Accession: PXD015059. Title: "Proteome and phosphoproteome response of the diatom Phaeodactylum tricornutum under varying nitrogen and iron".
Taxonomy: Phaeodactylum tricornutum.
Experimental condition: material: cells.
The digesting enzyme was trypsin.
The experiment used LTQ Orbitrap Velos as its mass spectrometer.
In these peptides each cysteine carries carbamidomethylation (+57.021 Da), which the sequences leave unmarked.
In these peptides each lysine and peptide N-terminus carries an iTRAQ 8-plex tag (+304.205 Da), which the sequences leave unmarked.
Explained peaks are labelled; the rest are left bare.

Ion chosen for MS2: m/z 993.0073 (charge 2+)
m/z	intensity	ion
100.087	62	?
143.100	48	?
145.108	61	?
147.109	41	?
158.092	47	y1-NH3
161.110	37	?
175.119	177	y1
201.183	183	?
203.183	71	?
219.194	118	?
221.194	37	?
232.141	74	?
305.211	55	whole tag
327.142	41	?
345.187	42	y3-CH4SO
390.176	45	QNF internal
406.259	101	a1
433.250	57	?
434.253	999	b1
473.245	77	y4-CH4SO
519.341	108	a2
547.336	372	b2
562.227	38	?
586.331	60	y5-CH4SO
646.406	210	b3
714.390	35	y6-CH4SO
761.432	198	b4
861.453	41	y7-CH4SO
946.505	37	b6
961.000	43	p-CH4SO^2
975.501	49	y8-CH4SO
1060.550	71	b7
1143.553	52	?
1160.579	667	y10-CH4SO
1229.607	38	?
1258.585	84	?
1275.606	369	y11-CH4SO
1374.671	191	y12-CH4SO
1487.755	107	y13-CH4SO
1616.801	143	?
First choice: EIVN(+0.98)GQNFQIQSM(+15.99)R, probability 0.98
Modifications: deamidation on N4 and oxidation on M13
Theoretical neutral mass: 1983.9991 Da
Matched intensity: 78%
Cleavages seen: 7 of 13
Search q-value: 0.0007
Protein: DUF305 domain-containing protein (PTTT1_LOCUS18377, A0A8J9T428)
Observed mass: 1984.000 Da
Residues the ladder does not order: G5-Q6, F8-M13